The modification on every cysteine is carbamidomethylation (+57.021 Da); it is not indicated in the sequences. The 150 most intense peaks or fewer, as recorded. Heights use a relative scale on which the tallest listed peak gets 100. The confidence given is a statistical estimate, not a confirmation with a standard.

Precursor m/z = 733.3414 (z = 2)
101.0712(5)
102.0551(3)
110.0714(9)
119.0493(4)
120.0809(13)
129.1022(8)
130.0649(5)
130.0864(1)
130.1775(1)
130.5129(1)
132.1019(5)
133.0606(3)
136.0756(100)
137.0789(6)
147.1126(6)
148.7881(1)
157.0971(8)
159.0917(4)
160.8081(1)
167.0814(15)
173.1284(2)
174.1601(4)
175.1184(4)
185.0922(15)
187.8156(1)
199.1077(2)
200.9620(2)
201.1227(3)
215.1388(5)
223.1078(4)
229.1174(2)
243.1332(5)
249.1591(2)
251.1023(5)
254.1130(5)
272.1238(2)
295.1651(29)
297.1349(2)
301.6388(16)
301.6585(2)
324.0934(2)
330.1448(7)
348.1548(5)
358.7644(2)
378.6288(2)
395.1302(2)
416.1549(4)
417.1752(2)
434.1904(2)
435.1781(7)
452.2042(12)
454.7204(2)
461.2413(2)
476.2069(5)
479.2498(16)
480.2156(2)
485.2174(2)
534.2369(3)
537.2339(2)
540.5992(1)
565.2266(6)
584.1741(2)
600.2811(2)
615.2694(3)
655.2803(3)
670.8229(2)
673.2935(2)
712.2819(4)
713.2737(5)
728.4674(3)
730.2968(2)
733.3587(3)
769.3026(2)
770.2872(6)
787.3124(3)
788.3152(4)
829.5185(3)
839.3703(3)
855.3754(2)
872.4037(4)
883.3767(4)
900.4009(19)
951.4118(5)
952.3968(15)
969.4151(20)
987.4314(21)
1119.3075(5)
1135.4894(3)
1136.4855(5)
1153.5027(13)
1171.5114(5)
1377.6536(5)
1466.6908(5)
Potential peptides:
  QWHYDGLSPSYL (confidence 99%)
Calculated mass: 1464.6674 Da | Error: +0.6 ppm | Share of listed intensity explained: 67% | Bonds covered: 8 of 11 | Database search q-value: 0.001 | Neutral mass: 1464.668 Da | Peptide ends: one end was not made by the enzyme | Residues the ladder does not order: Q1-H3, P9-S10
Annotation: 132.1019 y1, 295.1651 y2, 479.2498 y4, 452.2042 b3, 615.2694 b4, 730.2968 b5, 787.3124 b6, 900.4009 b7, 987.4314 b8, 1171.5114 b10, 461.2413 y4-18, 297.1349 b2-18, 434.1904 b3-18, 435.1781 b3-17, 712.2819 b5-18, 713.2737 b5-17, 769.3026 b6-18, 770.2872 b6-17, 883.3767 b7-17, 969.4151 b8-18, 485.2174 b8-18(2+), 534.2369 b9-17(2+), 1153.5027 b10-18, 101.0712 a1, 872.4037 a7, 157.0971 internal SP-28, 167.0814 internal SP-18, 173.1284 internal LS-28, 185.0922 internal SP, 201.1227 internal LS, 223.1078 internal SY-28, 251.1023 internal SY, 254.1130 internal SPS-18, 272.1238 internal SPS, 330.1448 internal PSY-18, 348.1548 internal PSY, 416.1549 internal HYD, 110.0714 imm H, 136.0756 imm Y, 159.0917 imm W, 137.0789 imm Y iso1

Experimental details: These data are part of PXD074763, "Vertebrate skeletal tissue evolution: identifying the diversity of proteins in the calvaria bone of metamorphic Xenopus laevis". Origin (species): Xenopus laevis. The study characterises the protein composition of calvaria (frontoparietal) bone from metamorphic Xenopus laevis tadpoles, to compare variation between sister proteins produced by gene duplication. Bone matrix proteins were extracted sequentially with guanidine (E1) and then EDTA (E2) and analysed by shotgun proteomics. Sample conditions: material: calvaria bone (frontoparietal); time: stage NF60 (metamorphic tadpole). Protease: trypsin. Recorded on Q Exactive HF-X. Fragment peaks have been charge-reduced to 1+ wherever their charge could be determined.